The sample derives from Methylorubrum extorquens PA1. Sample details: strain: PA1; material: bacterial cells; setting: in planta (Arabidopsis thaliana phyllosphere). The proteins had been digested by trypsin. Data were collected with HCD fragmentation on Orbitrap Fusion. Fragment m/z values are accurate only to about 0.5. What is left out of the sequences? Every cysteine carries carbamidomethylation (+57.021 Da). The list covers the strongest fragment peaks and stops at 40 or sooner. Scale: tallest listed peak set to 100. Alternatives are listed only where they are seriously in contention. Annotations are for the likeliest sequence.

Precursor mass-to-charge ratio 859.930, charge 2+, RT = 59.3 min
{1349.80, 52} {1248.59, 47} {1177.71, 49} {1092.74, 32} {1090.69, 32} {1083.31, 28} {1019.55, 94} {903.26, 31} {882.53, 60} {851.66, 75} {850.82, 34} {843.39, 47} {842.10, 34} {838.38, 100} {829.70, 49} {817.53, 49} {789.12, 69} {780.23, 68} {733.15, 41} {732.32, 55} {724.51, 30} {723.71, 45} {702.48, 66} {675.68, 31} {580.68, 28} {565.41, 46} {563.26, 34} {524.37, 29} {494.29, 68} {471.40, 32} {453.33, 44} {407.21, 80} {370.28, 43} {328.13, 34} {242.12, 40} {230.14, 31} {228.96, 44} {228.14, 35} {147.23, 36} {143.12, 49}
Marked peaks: b1 = 143.12, y1 = 147.23, a2 = 228.14, b3 = 370.28, y3 = 407.21, b4-H2O = 453.33, b4 = 471.40, y4 = 494.29, b5-H2O = 524.37, y5 = 565.41, y11-H2O++ = 580.68, y13++ = 675.68, y14++ = 732.32, y15++ = 789.12, precursor-H2O++ = 850.82, y8 = 882.53, y9 = 1019.55, y10 = 1090.69, y11 = 1177.71, y12 = 1248.59, y13 = 1349.80
Peptide: (carb)-VINTASAHSMVASPYK
Probability: 0.90
Formula: C74H119N21O24S
Calculated mass: 1717.8458 Da
Explained intensity: 54%
Backbone bonds with an ion: 12 of 15
Measured neutral mass: 1717.845 Da